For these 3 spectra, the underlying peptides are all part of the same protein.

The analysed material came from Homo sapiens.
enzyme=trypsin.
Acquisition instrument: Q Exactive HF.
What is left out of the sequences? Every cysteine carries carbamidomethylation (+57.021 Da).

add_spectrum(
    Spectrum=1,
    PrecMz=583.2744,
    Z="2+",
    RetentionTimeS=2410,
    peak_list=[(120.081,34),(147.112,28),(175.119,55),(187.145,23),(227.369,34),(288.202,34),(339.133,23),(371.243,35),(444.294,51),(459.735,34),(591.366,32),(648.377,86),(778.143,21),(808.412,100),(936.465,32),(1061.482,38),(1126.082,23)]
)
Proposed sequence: NDQCGFGVLR, probability 0.99
Peaks accounted for:
120.081: Imm-F
175.119: y1
288.202: y2
444.294: y4
591.366: y5
648.377: y6
808.412: y7
936.465: y8

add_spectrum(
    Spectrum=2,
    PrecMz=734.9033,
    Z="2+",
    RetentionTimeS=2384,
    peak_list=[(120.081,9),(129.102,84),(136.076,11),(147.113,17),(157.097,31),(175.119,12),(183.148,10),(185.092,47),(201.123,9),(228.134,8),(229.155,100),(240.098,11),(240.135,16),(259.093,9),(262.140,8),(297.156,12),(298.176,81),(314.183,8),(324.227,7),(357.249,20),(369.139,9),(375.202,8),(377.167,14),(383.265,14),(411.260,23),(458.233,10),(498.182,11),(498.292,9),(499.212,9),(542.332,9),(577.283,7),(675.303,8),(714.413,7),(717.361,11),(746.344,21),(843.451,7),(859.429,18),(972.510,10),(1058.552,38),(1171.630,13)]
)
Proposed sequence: SPLLSQETAGQKPL, probability 0.99
Peaks accounted for:
157.097: a2
185.092: b2
201.123: int(LS)
229.155: y2
298.176: b3
314.183: int(GQK)
324.227: int(PLL)
357.249: y3
383.265: a4
411.260: b4
498.292: b5
542.332: y5
714.413: y7
843.451: y8
1058.552: y10
1171.630: y11

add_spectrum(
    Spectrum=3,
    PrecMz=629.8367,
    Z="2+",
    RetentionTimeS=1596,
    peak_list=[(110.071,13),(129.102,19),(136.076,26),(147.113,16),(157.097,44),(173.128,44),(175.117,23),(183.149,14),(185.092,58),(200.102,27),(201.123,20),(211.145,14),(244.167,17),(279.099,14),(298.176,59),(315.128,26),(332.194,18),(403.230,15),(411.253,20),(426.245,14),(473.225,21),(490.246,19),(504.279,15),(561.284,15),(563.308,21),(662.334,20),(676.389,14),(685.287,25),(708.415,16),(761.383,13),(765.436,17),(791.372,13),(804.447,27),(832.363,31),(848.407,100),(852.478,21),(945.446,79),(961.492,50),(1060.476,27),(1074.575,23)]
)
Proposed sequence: SPLLSQETAGQK, probability 0.99
Peaks accounted for:
129.102: y1-H2O
147.113: y1
157.097: a2
173.128: int(LS-CO)
183.149: int(PL-CO)
185.092: b2
201.123: int(LS)
211.145: int(PL)
298.176: b3
332.194: y3
403.230: y4
411.253: b4
504.279: y5
761.383: y7
848.407: y8
961.492: y9
1074.575: y10

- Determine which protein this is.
  Tetraspanin-10 (TSPAN10, Q9H1Z9).

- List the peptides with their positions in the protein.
  SPLLSQETAGQK (7-18), SPLLSQETAGQKPL (7-20), NDQCGFGVLR (255-264).

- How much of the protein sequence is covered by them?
  The coverage comes to 24 of 355 residues, or 7%.